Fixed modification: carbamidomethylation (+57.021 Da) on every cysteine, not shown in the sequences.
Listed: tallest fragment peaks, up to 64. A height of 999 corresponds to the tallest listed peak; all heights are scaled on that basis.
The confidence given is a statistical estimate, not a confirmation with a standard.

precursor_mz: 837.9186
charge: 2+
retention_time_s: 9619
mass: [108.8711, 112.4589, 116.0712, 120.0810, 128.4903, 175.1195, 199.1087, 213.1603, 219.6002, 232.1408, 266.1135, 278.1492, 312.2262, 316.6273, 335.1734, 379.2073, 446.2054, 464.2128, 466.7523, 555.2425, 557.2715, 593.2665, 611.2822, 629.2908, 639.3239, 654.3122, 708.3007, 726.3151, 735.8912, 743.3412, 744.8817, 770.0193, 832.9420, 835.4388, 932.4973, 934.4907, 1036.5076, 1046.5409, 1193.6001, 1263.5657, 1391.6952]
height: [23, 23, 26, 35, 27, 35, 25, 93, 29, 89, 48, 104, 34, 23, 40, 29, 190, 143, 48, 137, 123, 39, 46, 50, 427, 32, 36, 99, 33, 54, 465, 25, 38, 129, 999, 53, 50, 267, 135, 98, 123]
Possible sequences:
  EGPPTFNPPVPYFGR: confident
Modified residues: none | Elemental formula: C80H111N19O21 | Error: +1.5 ppm | Explained intensity: 76% | From protein: Galectin-4 (LGALS4, P56470) | Position in protein: 183-197
Matched peaks: 120.0810 [F immonium]; 175.1195 [y1]; 199.1087 [PT internal]; 232.1408 [y2]; 266.1135 [b3-18]; 379.2073 [y3]; 464.2128 [b5-18]; 466.7523 [y8^2]; 557.2715 [PPTFN internal]; 611.2822 [b6-18]; 629.2908 [b6]; 639.3239 [y5]; 726.3151 [b7-17]; 743.3412 [b7]; 744.8817 [y13^2]; 835.4388 [y7]; 932.4973 [y8]; 1036.5076 [b10]; 1046.5409 [y9]; 1193.6001 [y10]; 1391.6952 [y12]

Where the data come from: Sample from Homo sapiens. Experimental condition: method: Q Exactive, LC-MS/MS. Fragment ions were generated by HCD.